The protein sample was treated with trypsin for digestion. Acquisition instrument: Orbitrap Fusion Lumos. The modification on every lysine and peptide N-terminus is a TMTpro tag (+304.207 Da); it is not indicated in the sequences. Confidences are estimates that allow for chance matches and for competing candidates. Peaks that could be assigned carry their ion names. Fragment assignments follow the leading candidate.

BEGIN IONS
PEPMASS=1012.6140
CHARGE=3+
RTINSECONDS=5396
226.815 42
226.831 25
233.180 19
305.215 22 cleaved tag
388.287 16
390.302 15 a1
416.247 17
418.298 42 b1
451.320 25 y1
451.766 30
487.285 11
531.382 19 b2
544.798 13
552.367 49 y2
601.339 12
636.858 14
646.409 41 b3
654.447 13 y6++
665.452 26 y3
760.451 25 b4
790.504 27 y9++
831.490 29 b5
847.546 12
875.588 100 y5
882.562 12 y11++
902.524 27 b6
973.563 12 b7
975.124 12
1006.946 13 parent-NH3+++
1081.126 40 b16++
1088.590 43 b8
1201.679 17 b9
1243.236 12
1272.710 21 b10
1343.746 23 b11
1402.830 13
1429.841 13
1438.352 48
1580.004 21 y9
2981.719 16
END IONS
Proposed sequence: LLDNAAADLAAISGQKPLITK
Confidence in the match: firm
Calculated monoisotopic mass: 3034.8212 Da | Precursor error: -0.3 ppm | Backbone bonds with an ion: 17 of 20